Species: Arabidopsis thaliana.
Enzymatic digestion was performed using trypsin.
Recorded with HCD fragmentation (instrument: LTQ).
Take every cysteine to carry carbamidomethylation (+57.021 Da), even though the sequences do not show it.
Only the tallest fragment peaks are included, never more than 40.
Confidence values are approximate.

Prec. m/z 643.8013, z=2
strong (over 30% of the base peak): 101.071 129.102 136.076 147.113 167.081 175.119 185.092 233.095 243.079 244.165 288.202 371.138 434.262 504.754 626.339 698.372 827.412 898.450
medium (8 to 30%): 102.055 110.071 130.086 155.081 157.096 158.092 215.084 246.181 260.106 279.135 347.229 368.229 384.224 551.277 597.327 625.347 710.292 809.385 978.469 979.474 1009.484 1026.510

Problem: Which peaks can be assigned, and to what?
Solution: 147.113 y1 +K, 246.181 y2 +V, 347.229 y3 +T, 434.262 y4 +S, 597.327 y5 +Y, 698.372 y6 +T, 827.412 y7 +E, 898.450 y8 +A, 1026.510 y9 +Q, 129.102 y1-H2O, 130.086 y1-NH3, 1009.484 y9-NH3, 504.754 y9-H2O 2+, 243.079 b2-H2O, 371.138 b3-H2O, 102.055 a1, 233.095 a2, 260.106 int(MQ), 101.071 imm. Q, 136.076 imm. Y

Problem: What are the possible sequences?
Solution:
- EMQAETYSTVK	99%

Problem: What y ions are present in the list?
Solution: y1, y2, y3, y4, y5, y6, y7, y8 and y9.

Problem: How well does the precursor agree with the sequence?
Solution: m/z calculated: 643.8003. Resulting error: +1.6 ppm.

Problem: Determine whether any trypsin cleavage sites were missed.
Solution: No site was missed.